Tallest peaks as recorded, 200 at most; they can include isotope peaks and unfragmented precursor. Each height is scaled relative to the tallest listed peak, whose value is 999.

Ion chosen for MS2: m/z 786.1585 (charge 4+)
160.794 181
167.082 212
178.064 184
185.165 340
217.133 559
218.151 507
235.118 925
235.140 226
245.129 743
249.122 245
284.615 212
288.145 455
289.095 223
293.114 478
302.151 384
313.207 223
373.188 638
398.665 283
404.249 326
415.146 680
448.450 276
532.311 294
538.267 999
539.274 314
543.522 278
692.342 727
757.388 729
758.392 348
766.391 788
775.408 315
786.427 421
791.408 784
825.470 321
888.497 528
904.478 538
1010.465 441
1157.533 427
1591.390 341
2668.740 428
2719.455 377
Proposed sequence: HPAALDGLLTKPSDDITTVYELVC[+57.0215]QSVAK [fairly high]
Modified residues: carbamidomethylation on C24
Elemental formula: C138H225N35O46S
Calculated mass: 3140.6064 Da
Precursor error: -0.5 ppm
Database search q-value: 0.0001
From protein: Long-chain-fatty-acid--CoA ligase 1 (MMYC01_204857, A0A175W598)
Organism: Madurella mycetomatis
Observed mass: 3140.605 Da
Order taken from the database: H1-P2, A3-L8, T10-D15, I16-E21, S26-V27, A28-K29
Explained peaks: 218.151 is y2, 235.118 is b2, 288.145 is b3-H2O, 289.095 is int(C[+57.0215]Q), 293.114 is int(YE), 373.188 is int(LVC[+57.0215]), 404.249 is y4, 415.146 is int(PSDD), 532.311 is y5, 692.342 is y6, 757.388 is b8-H2O, 758.392 is b8-H2O iso1, 766.391 is b15++, 775.408 is b8, 791.408 is y7, 888.497 is b9, 904.478 is y8

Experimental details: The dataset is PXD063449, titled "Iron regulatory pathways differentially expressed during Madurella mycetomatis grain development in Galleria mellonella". The material is from Madurella mycetomatis. The digest was prepared with trypsin. Precursors were fragmented using HCD; instrument: Q Exactive.